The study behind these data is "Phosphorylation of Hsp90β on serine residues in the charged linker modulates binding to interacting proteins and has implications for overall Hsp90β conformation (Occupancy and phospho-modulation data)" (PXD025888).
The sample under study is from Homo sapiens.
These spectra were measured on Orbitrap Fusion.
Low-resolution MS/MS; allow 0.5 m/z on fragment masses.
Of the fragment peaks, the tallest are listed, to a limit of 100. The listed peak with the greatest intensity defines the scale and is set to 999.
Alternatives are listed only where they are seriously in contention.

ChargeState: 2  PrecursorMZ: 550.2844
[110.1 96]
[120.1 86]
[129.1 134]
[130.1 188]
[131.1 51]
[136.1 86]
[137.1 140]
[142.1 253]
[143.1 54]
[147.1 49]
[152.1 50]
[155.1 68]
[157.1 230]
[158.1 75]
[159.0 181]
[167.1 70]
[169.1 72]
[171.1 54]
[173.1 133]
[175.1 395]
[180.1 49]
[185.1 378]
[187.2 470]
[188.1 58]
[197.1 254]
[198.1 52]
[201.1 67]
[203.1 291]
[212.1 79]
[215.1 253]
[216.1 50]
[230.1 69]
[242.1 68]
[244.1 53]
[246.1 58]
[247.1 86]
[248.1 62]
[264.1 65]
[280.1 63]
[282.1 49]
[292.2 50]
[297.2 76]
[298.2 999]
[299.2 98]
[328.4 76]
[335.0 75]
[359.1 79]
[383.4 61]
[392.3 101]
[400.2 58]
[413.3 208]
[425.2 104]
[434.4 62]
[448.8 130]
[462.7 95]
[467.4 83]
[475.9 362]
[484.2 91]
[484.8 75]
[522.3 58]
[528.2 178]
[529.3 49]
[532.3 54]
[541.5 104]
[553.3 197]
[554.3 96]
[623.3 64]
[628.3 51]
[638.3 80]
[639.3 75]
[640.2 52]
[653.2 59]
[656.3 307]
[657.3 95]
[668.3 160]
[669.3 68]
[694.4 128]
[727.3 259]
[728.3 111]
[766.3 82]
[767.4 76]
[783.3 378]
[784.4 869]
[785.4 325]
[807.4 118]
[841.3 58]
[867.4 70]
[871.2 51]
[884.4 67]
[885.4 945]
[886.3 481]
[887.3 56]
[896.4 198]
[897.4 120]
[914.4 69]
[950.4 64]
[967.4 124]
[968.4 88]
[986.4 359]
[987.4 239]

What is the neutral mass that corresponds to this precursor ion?
M = (m/z − 1.00728) × 2 = 1098.554 Da.

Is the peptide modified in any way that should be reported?
Yes (a heavy SILAC label on R10).

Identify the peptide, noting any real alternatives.
1) ITTGAQDDLR[+10.0083] (almost certain)

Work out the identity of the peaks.
* 298.2 = y2
* 885.4 = y8
* 784.4 = y7
* 886.3 = y8 13C
* 187.2 = a2
* 185.1 = y1
* 986.4 = y9
* 785.4 = y7 13C
* 656.3 = y5
* 727.3 = y6
* 197.1 = b2-H2O
* 215.1 = b2
* 987.4 = y9 13C
* 413.3 = y3
* 528.2 = y4
* 728.3 = y6 13C
* 541.5 = precursor-H2O 2+
* 657.3 = y5 13C
* 766.3 = y7-H2O
* 638.3 = y5-H2O
* 867.4 = y8-H2O
* 167.1 = y1-H2O
* 280.1 = y2-H2O
* 529.3 = y4 13C

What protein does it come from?
Mitochondrial inner membrane m-AAA protease component AFG3L2 (AFG3L2, Q9Y4W6), residues 642 to 651.